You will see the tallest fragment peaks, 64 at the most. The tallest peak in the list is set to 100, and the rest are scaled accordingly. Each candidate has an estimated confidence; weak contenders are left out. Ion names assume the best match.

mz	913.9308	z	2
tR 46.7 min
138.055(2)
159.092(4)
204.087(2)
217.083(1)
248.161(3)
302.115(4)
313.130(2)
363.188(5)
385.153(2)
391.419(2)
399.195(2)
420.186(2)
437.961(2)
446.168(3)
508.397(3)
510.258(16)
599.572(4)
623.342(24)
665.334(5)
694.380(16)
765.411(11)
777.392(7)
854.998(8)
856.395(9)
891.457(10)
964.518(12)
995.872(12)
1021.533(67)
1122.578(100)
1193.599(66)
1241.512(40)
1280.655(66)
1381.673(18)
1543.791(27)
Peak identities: immonium W 159.092, int(DT) 217.083, y2 248.161, int(WD) 302.115, b3-H2O 313.130, y3 363.188, b4 446.168, y4 510.258, y5 623.342, y6 694.380, y7 765.411, y9 964.518, y10 1021.533, y11 1122.578, y12 1193.599, y13 1280.655
Match: GSWDTSATGAQAALFDTK
ID confidence: 0.99
PTMs: none
Precursor error: -0.7 ppm
Intensity explained: 72%
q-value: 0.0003
Neutral mass: 1825.847 Da
Order not fixed by the main ion series: G1-D4, A10-Q11, T17-K18

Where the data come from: Enzyme: trypsin. Data acquired on Q Exactive.